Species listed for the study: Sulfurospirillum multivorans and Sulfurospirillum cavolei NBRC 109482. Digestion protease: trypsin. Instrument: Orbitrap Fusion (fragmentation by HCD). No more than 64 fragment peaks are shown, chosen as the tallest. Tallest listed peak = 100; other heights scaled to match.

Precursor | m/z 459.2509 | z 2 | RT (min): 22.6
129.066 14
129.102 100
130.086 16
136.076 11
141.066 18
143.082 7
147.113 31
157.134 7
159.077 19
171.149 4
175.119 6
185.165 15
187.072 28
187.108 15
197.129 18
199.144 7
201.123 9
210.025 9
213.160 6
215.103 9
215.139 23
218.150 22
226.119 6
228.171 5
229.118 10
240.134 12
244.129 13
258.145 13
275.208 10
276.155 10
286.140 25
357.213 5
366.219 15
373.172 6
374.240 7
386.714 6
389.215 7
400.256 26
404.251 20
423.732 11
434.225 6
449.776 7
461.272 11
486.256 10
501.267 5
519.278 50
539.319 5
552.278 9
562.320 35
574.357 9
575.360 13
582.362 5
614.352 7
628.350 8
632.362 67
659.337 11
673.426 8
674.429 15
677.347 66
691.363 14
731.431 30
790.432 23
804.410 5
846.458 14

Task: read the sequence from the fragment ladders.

The neutral mass calculated from the precursor m/z 459.2509 and charge 2+ is 916.487 Da.

Stepping through the y ions from the C-terminus, beginning from water plus a proton (19.018):
y1 147.113: +128.095 = K
y2 276.155: +129.042 = E
y3 404.251: +128.096 = K
y4 519.278: +115.027 = D
y5 632.362: +113.084 = L/I
y6 731.431: +99.069 = V
y7 846.458: +115.027 = D
From the end of the y ladder to the whole peptide (MH+): 71.04 = A

b series, reading in from the N-terminus, initial value a proton (1.007):
b? 187.072: +186.065 = a mass that would fit W, or A + D, or E + G
b? 286.140: +99.068 = V

It matches ADVIDKEK, which is 916.487 Da by calculation. Caveat: nothing in these steps tells L from I.

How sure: 99%
Marked peaks: 129.102 = y1-H2O; 632.362 = y5; 519.278 = y4; 147.113 = y1; 731.431 = y6; 187.072 = b2; 286.140 = b3; 404.251 = y3; 159.077 = a2; 130.086 = y1-NH3; 366.219 = y6++; 846.458 = y7; 258.145 = a3; 423.732 = y7++; 486.256 = int(IDKE); 276.155 = y2; 614.352 = y5-H2O; 373.172 = int(DKE); 501.267 = y4-H2O; 357.213 = y6-H2O++